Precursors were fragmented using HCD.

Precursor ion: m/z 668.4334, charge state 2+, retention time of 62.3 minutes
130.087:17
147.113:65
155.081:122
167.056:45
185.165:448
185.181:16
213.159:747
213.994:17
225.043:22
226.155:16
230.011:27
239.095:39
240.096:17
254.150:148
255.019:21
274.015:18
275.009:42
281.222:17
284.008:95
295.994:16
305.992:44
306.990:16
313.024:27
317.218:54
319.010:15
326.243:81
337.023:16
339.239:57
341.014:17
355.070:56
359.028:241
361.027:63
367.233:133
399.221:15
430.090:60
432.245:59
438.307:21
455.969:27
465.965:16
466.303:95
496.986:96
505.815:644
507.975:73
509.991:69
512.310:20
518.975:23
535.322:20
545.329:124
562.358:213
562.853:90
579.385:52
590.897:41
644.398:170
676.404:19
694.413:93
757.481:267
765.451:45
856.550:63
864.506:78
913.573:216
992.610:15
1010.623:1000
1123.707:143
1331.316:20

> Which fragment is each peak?
130.09 = y1-NH3, 147.11 = y1, 155.08 = int PG, 185.17 = a2, 213.16 = b2, 254.15 = int PGV, 317.22 = y3, 326.24 = b3, 367.23 = int VLPG, 399.22 = int VLDA, 432.25 = y4, 466.30 = int PGVLV, 505.82 = y10++, 545.33 = y5, 562.36 = y11++, 579.39 = b6, 644.40 = y6, 757.48 = y7, 856.55 = y8, 913.57 = y9, 992.61 = y10-H2O, 1010.62 = y10, 1123.71 = y11

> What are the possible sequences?
  LVLPGVLVLDAVK (confident, 99%)

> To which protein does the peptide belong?
3-beta-hydroxysteroid-Delta(8),Delta(7)-isomerase (EBP, Q15125), residues 197 to 209.

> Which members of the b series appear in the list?
b2, b3 and b6.